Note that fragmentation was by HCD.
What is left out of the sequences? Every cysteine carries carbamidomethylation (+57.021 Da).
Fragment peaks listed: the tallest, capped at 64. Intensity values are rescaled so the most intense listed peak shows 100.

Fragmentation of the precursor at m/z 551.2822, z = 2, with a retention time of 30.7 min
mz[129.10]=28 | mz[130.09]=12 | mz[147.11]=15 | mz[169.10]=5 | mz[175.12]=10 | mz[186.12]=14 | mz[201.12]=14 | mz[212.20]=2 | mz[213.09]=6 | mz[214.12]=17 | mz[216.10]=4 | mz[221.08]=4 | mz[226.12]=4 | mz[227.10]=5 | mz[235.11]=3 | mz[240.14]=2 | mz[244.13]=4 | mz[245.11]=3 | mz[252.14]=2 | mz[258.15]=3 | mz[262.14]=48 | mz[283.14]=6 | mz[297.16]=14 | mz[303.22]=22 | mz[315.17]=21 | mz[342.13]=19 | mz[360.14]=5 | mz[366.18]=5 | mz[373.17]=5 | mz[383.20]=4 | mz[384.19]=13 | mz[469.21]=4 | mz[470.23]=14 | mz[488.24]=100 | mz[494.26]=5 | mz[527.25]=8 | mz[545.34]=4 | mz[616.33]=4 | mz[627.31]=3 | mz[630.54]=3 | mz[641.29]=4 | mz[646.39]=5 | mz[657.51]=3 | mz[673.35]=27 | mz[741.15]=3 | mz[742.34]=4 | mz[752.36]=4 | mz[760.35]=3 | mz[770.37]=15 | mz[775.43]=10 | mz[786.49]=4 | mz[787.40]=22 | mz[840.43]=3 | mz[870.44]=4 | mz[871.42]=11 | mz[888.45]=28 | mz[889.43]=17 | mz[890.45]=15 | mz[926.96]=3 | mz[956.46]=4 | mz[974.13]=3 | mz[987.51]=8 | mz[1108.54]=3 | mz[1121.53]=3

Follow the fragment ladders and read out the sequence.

The precursor's neutral mass is 1100.550 Da, given m/z 551.2822 and charge 2+.

y series read C-terminus first; origin at water plus a proton (19.018):
y1 147.11: +128.09 = K
y2 262.14: +115.03 = D
y4 488.24: +226.10 = a gap, perhaps E + P
y5 616.33: +128.09 = K
y6 673.35: +57.02 = G
y7 787.40: +114.05 = N
y8 888.45: +101.05 = T
y9 987.51: +99.06 = V
From the last y ion up to MH+: 114.05 = a mass that would fit N, or G + G

b series from the N-terminal end, starting value H+ (1.007):
b 214.12: +213.11 = a gap, perhaps G + R, or N + V
b 315.17: +101.05 = T
b 840.43: +525.26 = a gap (residues unknown)
What is left from the last b ion to MH+ less water: 243.12 = a gap, perhaps D + K, or G + W, or R + S

Putting the steps together: <gap 114.05>VTNGK<gap 226.10>DK. This is not a full sequence.

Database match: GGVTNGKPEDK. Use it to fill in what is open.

114.05 Da is GG, whose residues add up to 114.043.
226.10 Da is PE, whose residues add up to 226.095.
Calculated mass 1100.546 Da; observed 1100.550 Da.

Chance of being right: 0.99
Peak annotations: 129.10: y1-H2O | 130.09: y1-NH3 | 147.11: y1 | 186.12: a3 | 201.12: internal VT | 214.12: b3 | 216.10: internal TN | 227.10: internal PE | 240.14: internal GVT-H2O | 244.13: y2-H2O | 245.11: y2-NH3 | 258.15: internal GVT | 262.14: y2 | 297.16: b4-H2O | 315.17: b4 | 342.13: internal PED | 373.17: y3-H2O | 469.21: b6-NH3 | 470.23: y4-H2O | 488.24: y4 | 494.26: y9^2+ | 616.33: y5 | 673.35: y6 | 770.37: y7-NH3 | 787.40: y7 | 840.43: b9 | 870.44: y8-H2O | 871.42: y8-NH3 | 888.45: y8 | 987.51: y9